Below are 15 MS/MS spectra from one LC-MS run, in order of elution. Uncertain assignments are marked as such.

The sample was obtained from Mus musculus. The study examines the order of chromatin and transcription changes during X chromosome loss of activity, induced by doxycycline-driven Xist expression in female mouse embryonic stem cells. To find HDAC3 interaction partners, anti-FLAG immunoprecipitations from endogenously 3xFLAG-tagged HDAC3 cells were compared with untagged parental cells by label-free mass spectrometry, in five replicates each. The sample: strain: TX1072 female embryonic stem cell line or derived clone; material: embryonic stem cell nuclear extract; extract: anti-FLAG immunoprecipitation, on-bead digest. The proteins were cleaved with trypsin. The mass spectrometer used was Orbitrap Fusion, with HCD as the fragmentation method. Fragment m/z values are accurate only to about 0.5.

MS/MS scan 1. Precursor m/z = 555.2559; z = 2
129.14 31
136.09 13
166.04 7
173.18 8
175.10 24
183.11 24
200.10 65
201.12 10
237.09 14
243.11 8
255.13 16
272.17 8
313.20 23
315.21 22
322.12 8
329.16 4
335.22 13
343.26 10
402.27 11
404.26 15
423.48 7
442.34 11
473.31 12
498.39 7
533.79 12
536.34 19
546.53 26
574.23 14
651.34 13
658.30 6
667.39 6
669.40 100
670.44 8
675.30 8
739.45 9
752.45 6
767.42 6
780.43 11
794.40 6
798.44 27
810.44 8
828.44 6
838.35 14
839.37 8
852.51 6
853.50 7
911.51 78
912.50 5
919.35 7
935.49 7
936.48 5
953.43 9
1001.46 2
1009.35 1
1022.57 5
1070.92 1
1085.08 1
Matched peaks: no ion series assigned
Peptide matches: no confident match

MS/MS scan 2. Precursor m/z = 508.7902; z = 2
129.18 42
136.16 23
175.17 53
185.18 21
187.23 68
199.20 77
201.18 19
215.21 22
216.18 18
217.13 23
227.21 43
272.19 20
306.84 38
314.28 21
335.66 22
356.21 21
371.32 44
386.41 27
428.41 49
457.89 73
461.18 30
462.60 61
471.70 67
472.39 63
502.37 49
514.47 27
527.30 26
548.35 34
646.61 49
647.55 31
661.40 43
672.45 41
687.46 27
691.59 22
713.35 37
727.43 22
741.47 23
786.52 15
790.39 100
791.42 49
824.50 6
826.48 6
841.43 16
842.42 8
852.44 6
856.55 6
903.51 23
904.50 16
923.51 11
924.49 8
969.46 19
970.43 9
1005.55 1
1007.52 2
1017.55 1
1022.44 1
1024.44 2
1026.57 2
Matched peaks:
mz,ion
175.17,y1+
461.18,y4+
548.35,y5+
661.40,y6+
790.39,y7+
903.51,y8+
227.21,b2+
356.21,b3+
824.50,b8-H2O+
199.20,a2+
791.42,y7+ 13C
904.50,y8+ 13C
Peptide matches: {"ILELSSQAR": "95%"}
Chemical formula: C43H77N13O15; Explained intensity: 29%; Residues the ladder does not order: S6-A8

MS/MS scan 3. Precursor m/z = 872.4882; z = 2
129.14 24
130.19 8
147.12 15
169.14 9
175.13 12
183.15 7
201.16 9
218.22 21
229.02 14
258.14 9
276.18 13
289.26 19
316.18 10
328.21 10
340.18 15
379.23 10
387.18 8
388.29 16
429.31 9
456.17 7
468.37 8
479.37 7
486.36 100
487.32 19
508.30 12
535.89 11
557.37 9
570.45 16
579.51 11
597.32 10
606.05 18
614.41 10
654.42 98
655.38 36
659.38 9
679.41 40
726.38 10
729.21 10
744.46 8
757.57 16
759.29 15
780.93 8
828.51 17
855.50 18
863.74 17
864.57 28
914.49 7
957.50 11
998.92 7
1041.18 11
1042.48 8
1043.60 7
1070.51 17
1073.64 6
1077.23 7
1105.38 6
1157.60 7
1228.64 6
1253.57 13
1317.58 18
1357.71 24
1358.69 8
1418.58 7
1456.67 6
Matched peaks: no ion series assigned
Peptide matches: no confident match

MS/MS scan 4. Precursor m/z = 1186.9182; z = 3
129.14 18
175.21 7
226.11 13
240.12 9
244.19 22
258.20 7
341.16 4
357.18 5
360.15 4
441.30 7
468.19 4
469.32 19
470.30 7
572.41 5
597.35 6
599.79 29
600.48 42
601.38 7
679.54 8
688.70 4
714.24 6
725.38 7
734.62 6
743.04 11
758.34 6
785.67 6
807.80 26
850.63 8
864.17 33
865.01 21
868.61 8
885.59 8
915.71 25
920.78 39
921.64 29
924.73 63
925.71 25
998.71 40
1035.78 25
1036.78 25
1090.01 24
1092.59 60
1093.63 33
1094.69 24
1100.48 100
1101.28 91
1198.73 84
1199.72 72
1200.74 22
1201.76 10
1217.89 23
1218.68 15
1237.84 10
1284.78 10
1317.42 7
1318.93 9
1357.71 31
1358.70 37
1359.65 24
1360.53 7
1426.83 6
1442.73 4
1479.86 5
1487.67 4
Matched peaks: no ion series assigned
Peptide matches: not identified

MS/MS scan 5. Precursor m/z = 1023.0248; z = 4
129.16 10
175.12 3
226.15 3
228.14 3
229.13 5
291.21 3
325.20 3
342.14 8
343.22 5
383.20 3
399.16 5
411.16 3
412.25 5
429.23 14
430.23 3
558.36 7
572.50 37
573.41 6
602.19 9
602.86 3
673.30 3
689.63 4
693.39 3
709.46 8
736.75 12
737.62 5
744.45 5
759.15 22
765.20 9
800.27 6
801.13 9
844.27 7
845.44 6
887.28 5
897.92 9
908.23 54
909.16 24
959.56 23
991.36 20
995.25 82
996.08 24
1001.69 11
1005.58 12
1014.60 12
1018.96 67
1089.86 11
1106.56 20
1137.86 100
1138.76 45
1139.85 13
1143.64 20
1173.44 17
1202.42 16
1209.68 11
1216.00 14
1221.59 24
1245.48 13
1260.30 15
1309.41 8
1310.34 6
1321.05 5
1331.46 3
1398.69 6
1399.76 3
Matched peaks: no ion series assigned
Peptide matches: no confident match

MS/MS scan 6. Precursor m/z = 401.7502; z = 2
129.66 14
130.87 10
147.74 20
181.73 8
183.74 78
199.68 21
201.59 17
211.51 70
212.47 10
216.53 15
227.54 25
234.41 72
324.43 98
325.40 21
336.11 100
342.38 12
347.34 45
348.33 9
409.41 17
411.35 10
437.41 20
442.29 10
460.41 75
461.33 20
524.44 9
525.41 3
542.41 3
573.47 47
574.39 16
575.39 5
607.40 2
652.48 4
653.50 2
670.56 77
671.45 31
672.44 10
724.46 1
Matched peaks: no ion series assigned
Peptide matches: no reliable match

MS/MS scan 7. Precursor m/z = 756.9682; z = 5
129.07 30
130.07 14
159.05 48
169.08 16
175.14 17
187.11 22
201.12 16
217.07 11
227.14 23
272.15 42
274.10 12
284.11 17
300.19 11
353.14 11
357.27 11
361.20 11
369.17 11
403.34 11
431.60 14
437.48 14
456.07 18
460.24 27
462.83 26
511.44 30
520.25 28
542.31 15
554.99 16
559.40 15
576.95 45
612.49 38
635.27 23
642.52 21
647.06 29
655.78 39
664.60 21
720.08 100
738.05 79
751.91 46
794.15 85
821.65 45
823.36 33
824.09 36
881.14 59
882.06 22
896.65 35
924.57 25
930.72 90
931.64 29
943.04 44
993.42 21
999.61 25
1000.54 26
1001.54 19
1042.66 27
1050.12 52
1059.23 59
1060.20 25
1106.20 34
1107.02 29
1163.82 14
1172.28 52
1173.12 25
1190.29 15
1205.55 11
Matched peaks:
mz,ion
520.25,y5+
635.27,y6+
821.65,y7+
993.42,y9+
554.99,y10++
1205.55,y11+
823.36,y15++
881.14,y16++
930.72,y17++
1059.23,y20++
1172.28,y22++
924.57,b8+
462.83,b8++
511.44,b9++
576.95,b10++
612.49,b11++
655.78,b12++
720.08,b13++
217.07,y2-NH3+
129.07,a1+ or y1-H2O+
159.05,immonium W
Peptide matches: {"RKQPPTSEPMASQPEGSLVDGQRVPDTAWDGTQSK": "99%"}
Chemical formula: C159H254N48O57S; Explained intensity: 43%; Residues the ladder does not order: R1-E8, P14-E15, G16-L18, G21-V24, T27-A28, G31-K35

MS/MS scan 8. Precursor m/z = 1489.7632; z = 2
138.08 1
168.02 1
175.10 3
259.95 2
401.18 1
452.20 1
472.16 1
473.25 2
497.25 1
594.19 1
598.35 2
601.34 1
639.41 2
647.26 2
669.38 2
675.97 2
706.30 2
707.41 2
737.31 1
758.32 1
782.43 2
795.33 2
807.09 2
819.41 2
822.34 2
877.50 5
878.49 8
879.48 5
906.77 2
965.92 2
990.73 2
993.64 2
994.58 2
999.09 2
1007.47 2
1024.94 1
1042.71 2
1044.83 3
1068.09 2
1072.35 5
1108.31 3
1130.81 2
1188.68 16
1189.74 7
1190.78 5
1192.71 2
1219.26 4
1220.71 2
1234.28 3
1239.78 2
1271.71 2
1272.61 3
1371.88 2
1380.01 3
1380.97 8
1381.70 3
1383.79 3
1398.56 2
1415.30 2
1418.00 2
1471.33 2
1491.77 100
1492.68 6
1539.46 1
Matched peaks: no ion series assigned
Peptide matches: unassigned

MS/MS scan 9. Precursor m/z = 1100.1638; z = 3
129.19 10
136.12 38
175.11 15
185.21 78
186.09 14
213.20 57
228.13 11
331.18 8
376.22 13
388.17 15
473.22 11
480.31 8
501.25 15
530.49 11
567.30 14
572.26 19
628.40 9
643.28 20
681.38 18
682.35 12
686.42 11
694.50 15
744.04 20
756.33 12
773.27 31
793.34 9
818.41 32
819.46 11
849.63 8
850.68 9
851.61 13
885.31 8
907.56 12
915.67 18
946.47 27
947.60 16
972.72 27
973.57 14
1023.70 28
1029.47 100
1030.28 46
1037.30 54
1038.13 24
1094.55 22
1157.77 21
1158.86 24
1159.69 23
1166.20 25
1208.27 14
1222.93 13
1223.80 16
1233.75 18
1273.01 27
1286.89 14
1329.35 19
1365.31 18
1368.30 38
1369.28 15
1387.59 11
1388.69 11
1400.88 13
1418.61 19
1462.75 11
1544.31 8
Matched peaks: no ion series assigned
Peptide matches: no confident match

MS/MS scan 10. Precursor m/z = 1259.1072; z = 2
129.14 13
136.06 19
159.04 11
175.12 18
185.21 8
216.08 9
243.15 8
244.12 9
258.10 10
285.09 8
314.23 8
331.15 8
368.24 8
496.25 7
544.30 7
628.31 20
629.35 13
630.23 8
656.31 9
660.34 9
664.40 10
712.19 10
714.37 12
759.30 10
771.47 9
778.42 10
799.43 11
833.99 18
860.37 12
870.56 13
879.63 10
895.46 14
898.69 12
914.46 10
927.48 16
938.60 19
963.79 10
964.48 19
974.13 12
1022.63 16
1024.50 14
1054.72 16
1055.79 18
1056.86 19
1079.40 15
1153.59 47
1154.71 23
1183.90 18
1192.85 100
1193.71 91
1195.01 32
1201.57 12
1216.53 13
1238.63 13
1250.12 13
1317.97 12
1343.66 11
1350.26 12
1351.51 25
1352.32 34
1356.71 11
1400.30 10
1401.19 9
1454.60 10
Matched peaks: no ion series assigned
Peptide matches: unassigned

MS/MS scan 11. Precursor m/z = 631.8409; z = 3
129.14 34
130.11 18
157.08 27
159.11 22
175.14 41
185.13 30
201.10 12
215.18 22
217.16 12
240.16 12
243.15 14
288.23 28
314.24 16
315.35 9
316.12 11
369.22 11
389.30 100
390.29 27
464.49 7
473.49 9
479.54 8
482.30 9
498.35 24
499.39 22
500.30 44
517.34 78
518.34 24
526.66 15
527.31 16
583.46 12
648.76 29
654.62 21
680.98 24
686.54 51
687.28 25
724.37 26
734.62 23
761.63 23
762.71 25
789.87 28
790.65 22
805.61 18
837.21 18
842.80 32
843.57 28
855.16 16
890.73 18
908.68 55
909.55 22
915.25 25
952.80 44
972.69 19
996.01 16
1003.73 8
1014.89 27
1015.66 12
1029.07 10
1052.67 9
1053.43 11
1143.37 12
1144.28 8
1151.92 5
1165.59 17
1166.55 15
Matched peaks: no ion series assigned
Peptide matches: unassigned

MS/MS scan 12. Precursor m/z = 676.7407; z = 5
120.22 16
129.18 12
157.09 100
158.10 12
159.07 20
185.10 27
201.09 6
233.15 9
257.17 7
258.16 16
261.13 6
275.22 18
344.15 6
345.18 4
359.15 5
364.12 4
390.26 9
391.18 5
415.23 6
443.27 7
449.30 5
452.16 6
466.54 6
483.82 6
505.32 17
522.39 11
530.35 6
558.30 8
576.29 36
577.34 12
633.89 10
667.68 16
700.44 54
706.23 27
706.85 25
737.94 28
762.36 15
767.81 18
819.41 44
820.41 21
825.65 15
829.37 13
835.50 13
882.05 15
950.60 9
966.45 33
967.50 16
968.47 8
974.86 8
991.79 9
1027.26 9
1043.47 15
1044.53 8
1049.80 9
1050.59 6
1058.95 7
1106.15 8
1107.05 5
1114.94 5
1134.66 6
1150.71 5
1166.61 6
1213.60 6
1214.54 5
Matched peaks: no ion series assigned
Peptide matches: unassigned

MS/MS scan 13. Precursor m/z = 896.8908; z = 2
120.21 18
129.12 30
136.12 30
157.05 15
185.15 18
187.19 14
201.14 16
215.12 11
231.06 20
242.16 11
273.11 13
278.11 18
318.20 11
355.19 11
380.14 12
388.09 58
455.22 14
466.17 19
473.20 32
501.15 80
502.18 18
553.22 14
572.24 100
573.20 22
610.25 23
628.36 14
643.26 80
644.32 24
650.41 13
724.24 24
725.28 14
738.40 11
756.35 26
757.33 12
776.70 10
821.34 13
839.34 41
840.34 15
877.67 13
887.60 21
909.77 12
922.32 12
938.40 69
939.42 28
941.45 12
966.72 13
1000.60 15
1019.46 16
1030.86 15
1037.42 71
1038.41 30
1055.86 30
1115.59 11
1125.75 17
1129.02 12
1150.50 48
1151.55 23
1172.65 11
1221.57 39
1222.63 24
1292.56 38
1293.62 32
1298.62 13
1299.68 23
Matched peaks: no ion series assigned
Peptide matches: no peptide assigned

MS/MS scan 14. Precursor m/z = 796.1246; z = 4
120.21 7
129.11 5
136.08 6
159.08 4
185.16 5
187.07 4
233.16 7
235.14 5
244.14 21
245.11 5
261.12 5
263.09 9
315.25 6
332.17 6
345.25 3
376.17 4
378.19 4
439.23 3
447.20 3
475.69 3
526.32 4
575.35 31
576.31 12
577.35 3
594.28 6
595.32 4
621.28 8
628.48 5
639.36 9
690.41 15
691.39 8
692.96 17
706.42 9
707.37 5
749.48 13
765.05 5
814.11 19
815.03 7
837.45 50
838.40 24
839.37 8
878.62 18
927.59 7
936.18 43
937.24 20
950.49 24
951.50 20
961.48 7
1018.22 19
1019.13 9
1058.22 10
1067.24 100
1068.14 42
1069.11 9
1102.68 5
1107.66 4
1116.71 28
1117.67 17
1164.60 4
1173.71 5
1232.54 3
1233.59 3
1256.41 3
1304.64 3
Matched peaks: no ion series assigned
Peptide matches: not identified

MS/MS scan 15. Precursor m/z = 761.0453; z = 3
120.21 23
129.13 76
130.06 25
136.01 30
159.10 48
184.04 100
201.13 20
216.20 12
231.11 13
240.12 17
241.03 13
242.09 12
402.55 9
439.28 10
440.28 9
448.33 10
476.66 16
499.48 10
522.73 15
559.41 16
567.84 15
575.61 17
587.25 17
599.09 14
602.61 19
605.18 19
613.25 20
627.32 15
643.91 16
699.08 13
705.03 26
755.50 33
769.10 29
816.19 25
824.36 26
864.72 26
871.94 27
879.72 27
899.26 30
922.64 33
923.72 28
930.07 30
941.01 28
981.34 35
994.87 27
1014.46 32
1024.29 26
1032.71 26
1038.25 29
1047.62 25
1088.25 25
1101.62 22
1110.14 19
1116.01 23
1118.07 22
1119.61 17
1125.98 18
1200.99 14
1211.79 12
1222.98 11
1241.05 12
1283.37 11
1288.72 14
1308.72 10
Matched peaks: no ion series assigned
Peptide matches: unassigned